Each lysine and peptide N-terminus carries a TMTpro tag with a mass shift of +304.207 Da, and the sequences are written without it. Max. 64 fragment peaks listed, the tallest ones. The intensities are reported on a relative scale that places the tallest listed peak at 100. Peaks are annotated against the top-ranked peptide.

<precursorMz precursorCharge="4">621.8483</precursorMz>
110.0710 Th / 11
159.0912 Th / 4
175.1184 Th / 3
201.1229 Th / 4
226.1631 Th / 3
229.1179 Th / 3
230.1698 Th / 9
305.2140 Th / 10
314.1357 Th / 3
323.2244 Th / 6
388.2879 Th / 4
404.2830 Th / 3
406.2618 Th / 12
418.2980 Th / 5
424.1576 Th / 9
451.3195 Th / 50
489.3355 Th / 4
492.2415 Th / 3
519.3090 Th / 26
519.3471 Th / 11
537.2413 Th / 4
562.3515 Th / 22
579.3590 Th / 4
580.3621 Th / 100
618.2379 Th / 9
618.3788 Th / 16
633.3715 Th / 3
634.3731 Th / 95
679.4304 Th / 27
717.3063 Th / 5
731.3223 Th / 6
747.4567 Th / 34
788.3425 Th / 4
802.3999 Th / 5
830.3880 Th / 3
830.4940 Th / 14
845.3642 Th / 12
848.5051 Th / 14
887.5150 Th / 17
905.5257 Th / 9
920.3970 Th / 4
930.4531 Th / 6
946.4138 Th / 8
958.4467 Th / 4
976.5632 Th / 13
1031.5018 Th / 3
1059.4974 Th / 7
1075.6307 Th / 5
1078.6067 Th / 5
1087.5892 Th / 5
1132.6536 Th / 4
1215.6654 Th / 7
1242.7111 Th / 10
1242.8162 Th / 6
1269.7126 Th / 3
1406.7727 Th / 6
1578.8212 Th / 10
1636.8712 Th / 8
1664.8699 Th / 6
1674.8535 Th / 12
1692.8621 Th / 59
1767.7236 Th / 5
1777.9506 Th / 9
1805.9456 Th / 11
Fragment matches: {"y(1) +K": 451.3195, "y(1) 2+": 226.1631, "y(2) +E": 580.3621, "y(3) +V": 679.4304, "y(7)": 1078.6067, "y(8) +H": 1215.6654, "y(13)": 1636.8712, "b(1) +T": 406.2618, "b(2) +L": 519.3471, "b(3) +D": 634.3731, "b(4) +L": 747.4567, "b(5) +T": 848.5051, "b(6) +G": 905.5257, "b(7) +A": 976.5632, "b(8) +V": 1075.6307, "b(9) +G": 1132.6536, "b(10) +H": 1269.7126, "b(11) +H": 1406.7727, "b(13) +GD": 1578.8212, "b(14) +N": 1692.8621, "b(15) +L": 1805.9456, "y(2)-H2O": 562.3515, "b(5)-H2O": 830.4940, "b(6)-H2O": 887.5150, "b(14)-H2O": 1674.8535, "a(14)": 1664.8699, "a(15)": 1777.9506, "internal LD-CO": 201.1229, "internal LD": 229.1179, "internal HGDN": 424.1576, "immonium H": 110.0710, "tag ion": 305.2140}
Top hit: TLDLTGAVGHHGDNLVEK (prob. 99%)
Modifications: only the fixed ones; Calculated monoisotopic mass: 2483.3629 Da; Mass error: +0.5 ppm; Observed mass: 2483.364 Da; Residues whose order the peaks leave open: G12-D13

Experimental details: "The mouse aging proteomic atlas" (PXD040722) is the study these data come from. Taxon: Mus musculus. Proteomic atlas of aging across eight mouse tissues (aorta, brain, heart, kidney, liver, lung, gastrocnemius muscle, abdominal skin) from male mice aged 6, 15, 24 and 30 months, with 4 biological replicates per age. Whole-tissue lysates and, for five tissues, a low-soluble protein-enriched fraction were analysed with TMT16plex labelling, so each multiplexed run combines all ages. Recorded for this sample: strain: C57BL/6J; genotype: wild type; mixed in run: ages 6, 15, 24 and 30 months. The peptides come from proteins digested with trypsin. Instrument used: Orbitrap Fusion Lumos.